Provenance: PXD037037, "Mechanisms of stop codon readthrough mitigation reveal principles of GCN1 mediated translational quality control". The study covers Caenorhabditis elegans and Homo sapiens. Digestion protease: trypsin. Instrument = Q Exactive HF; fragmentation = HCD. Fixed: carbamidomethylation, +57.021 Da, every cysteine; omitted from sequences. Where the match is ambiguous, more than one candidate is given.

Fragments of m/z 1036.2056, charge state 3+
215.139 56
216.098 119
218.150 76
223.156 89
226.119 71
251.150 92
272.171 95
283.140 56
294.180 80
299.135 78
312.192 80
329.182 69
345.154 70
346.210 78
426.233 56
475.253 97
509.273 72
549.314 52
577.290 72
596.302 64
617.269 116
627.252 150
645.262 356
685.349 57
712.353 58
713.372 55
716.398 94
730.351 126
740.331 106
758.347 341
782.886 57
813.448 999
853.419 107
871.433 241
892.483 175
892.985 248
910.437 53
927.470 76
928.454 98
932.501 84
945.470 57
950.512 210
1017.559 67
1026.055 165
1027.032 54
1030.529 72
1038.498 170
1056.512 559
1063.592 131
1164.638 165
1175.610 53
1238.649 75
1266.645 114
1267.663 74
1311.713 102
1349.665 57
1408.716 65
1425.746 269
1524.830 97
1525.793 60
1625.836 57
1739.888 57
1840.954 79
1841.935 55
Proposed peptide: ESAGYHILGQPITNTVNFTLHPGAIEQAK, near certain, 99%
Modified residues: none | Explained intensity: 81% | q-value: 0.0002 | Protein match: tRNA (guanine(26)-N(2))-dimethyltransferase (trm-1, Q23270) | Protein positions: 459-487 | Protein's organism: Caenorhabditis elegans | Neutral mass: 3105.595 Da | Stretches of unproven order: E1-H6, N14-T15, G23-I25, A28-K29
Fragment matches:
* 813.448 = y8
* 1056.512 = b10
* 645.262 = b6
* 758.347 = b7
* 1425.746 = y13
* 871.433 = b8
* 950.512 = y9
* 1038.498 = b10-H2O
* 1026.055 = y19++
* 1164.638 = y11
* 627.252 = b6-H2O
* 1063.592 = y10
* 730.351 = a7
* 216.098 = internal-TN
* 617.269 = a6
* 1266.645 = b12
* 853.419 = b8-H2O
* 740.331 = b7-H2O
* 1311.713 = y12
* 928.454 = b9
* 1524.830 = y14
* 475.253 = y4
* 716.398 = y7
* 251.150 = internal-HI
* 223.156 = internal-HI-CO
* 932.501 = y9-H2O
* 294.180 = internal-PIT-H2O
* 312.192 = internal-PIT
* 1840.954 = y17
* 346.210 = y3
* 218.150 = y2
* 1238.649 = a12
* 1030.529 = precursor-NH3+++
* 577.290 = b11++
* 226.119 = internal-QP
* 329.182 = y3-NH3
* 1408.716 = y13-NH3
* 596.302 = internal-PGAIEQ
* 1739.888 = y16
* 782.886 = b15-H2O++
* 283.140 = internal-GQP
* 215.139 = internal-IT
* 426.233 = internal-PITN
* 713.372 = y13++
* 910.437 = b9-H2O